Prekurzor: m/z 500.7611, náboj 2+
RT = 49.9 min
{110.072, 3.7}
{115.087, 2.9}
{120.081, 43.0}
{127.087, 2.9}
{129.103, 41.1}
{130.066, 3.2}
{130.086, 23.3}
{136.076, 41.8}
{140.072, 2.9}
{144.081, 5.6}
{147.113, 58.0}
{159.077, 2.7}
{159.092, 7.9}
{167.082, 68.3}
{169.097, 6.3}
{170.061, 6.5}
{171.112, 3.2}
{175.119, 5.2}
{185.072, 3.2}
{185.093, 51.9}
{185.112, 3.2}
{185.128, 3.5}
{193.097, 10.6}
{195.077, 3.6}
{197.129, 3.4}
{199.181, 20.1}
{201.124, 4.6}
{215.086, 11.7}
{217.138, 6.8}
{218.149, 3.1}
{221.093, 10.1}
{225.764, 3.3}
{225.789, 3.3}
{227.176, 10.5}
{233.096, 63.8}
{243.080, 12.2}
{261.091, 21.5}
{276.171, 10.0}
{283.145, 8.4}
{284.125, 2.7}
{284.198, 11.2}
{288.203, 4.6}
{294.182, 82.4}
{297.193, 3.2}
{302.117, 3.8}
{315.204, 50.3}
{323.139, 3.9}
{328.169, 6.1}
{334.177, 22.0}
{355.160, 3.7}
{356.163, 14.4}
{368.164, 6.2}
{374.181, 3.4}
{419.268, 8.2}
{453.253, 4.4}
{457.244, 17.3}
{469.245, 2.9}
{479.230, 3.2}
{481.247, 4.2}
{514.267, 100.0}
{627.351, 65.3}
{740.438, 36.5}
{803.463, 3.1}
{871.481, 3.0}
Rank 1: EMLLGYFK
Posterior probability: 99%
Other contenders: none in contention
Calculated mass: 999.5099 Da | Explained intensity: 69% | Backbone bonds with an ion: 7 of 7 | Neutral mass: 999.508 Da | Residues the ladder does not order: none
Marked peaks:
* 120.08 = imm. F
* 129.10 = y1-H2O
* 130.09 = y1-NH3
* 136.08 = imm. Y
* 147.11 = y1
* 171.11 = int LG
* 193.10 = int GY-CO
* 199.18 = int LL-CO
* 221.09 = int GY
* 227.18 = int LL
* 233.10 = a2
* 243.08 = b2-H2O
* 261.09 = b2
* 276.17 = y2-H2O
* 284.20 = int LLG
* 294.18 = y2
* 334.18 = int LGY
* 356.16 = b3-H2O
* 368.16 = int GYF
* 457.24 = y3
* 469.25 = b4-H2O
* 481.25 = int LGYF
* 514.27 = y4
* 627.35 = y5
* 740.44 = y6
* 871.48 = y7

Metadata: The protease here was trypsin. Ions fragmented via HCD.